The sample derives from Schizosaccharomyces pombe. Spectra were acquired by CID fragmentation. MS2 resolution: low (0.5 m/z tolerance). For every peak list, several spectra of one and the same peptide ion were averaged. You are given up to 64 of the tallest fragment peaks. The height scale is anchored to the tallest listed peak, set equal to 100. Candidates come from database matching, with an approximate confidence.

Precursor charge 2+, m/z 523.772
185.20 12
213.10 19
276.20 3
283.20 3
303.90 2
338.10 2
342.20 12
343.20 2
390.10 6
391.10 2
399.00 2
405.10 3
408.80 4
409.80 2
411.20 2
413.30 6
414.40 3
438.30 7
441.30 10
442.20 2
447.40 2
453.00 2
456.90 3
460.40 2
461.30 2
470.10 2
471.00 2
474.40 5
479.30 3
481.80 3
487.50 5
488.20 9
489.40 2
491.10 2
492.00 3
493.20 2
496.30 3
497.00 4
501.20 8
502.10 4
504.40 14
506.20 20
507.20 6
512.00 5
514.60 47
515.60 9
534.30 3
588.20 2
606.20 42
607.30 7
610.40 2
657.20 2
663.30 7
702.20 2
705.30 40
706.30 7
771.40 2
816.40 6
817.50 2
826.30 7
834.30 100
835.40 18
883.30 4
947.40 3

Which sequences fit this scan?
VLEVSENEK
Confidence: very high, 99%

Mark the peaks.
185.20,a2
213.10,b2
276.20,y2
342.20,b3
390.10,y3
391.10,y3 M+1
441.30,b4
442.20,b4 M+1
501.20,y4-H2O
514.60,parent-H2O²⁺
588.20,y5-H2O
606.20,y5
607.30,y5 M+1
657.20,b6
705.30,y6
706.30,y6 M+1
816.40,y7-H2O
817.50,y7-H2O M+1
834.30,y7
835.40,y7 M+1
883.30,b8-NH3
947.40,y8

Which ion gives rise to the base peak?
The m/z 834.30 peak is y7, meaning the last 7 residues (EVSENEK), charge 1+.

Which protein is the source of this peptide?
NURS complex subunit pir2 (pir2, O94326), residues 147 to 155.

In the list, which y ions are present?
y2, y3, y5, y6, y7 and y8.